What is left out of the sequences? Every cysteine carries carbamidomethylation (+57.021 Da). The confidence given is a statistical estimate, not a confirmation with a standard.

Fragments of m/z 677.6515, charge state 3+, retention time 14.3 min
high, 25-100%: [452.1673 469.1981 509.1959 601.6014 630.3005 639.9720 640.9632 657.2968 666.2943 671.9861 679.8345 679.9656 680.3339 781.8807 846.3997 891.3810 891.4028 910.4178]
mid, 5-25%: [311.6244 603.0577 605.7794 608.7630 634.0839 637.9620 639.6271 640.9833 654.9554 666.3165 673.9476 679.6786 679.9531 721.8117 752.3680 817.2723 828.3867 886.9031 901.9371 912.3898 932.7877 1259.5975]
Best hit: NPQEGFVPLGTPHQHGCR
P(correct): 0.90
Molecular formula: C87H131N29O26S; Theoretical neutral mass: 2029.9541 Da; Explained intensity: 38%; Cleavages seen: 5 of 17; Order not fixed by the main ion series: N1-Q3, G5-F6, P8-T11, P12-R18
Peaks accounted for:
630.30  y11++
846.40  y15++
469.20  b4
891.40  y7
680.33  y12++ M+1
509.20  b5-NH3
781.88  y14++
671.99  precursor-NH3+++
679.83  y12++
1259.60  y11

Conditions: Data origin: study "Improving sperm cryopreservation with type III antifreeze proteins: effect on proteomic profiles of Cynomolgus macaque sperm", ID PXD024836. Recorded for this sample: organism: Macaca fascicularis; material: sperm. The proteins were cleaved with trypsin. MS used: timsTOF Pro.